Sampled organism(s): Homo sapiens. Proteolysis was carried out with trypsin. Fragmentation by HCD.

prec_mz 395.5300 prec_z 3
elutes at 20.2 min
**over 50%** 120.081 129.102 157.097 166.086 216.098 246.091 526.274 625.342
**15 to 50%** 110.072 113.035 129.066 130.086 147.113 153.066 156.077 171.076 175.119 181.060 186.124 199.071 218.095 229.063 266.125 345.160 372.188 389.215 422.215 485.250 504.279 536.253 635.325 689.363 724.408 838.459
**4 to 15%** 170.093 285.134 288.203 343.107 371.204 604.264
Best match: TNMNVVHQNK
ID confidence: 0.90
Elemental formula: C48H81N17O16S; Theoretical neutral mass: 1183.5768 Da; Precursor error: -7.3 ppm; Bonds covered: 7 of 9; Protein: Aftiphilin (AFTPH, Q6ULP2); Residues: 157-166; Order taken from the database: T1-N2, Q8-N9
Ion assignments: 526.274 y4+, 216.098 b2+, 625.342 y5+, 129.102 y1-H2O+, 110.072 immonium H, 724.408 y6+, 372.188 y3-NH3+, 199.071 b2-NH3+, 345.160 internal MNV, 147.113 y1+, 130.086 y1-NH3+, 838.459 y7+, 389.215 y3+, 485.250 y8++, 371.204 y3-H2O+